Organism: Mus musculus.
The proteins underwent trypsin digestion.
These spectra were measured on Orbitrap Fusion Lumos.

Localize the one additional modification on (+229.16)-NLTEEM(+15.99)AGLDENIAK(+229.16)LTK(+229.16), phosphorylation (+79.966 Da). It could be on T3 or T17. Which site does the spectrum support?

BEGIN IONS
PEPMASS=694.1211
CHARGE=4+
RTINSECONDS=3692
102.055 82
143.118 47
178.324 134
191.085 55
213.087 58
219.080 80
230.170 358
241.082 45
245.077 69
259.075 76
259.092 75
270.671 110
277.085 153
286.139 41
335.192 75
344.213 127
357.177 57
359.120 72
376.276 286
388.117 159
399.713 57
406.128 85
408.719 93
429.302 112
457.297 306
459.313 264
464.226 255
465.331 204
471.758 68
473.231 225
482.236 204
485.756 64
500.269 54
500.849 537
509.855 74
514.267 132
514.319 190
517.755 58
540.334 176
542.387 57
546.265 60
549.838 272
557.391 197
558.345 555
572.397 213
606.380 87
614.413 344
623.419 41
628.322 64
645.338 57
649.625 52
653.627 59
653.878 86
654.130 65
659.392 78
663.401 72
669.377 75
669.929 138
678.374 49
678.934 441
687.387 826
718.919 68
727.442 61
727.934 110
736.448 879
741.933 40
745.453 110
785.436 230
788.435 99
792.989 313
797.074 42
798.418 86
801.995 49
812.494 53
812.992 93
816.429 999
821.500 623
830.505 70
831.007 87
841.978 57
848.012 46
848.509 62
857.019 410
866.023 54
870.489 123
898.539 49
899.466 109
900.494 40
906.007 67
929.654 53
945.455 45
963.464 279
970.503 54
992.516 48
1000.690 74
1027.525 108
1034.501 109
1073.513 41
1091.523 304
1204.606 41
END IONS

For b3 at 558.345, b4 at 687.387 and b5 at 816.429, T17 gives a match and placement on T3 gives none. Site assignment: T17 ((+229.16)-NLTEEM(+15.99)AGLDENIAK(+229.16)LT(+79.97)K(+229.16)).

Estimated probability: 99%
Assignments: 102.055 imm(E), 191.085 internal M(+15.99)A-CO, 219.080 internal M(+15.99)A, 230.170 cleaved tag, 241.082 internal EE-H2O, 245.077 internal DE, 259.075 internal EM(+15.99)-H2O, 259.092 internal EE, 277.085 internal EM(+15.99), 286.139 internal GLD, 344.213 b1, 357.177 internal ENI, 359.120 internal DEN, 376.276 y1, 388.117 internal EEM(+15.99)-H2O, 406.128 internal EEM(+15.99), 429.302 a2, 457.297 b2, 459.313 y2-H3PO4, 465.331 y4-H3PO4^2+, 500.849 y5-H3PO4^2+, 514.319 y4^2+, 540.334 b3-H2O, 542.387 internal IAK(+229.16), 549.838 y5^2+, 557.391 y6-H3PO4^2+, 558.345 b3, 572.397 y3-H3PO4, 606.380 y6^2+, 614.413 y7-H3PO4^2+, 659.392 a4, 663.401 y7^2+, 669.377 b4-H2O, 678.934 y8-H3PO4^2+, 687.387 b4, 718.919 y8-H2O^2+, 736.448 y9-H3PO4^2+, 785.436 y9^2+, 788.435 a5, 792.989 y10-H3PO4^2+, 798.418 b5-H2O, 816.429 b5, 821.500 y11-H3PO4^2+, 841.978 y10^2+, 857.019 y12-H3PO4^2+, 870.489 y11^2+, 899.466 b6-CH4SO, 906.007 y12^2+, 929.654 y4-H3PO4, 945.455 b6-H2O, 963.464 b6, 970.503 b7-CH4SO, 1000.690 y5-H3PO4, 1027.525 b8-CH4SO, 1034.501 b7, 1073.513 b8-H2O, 1091.523 b8, 1204.606 b9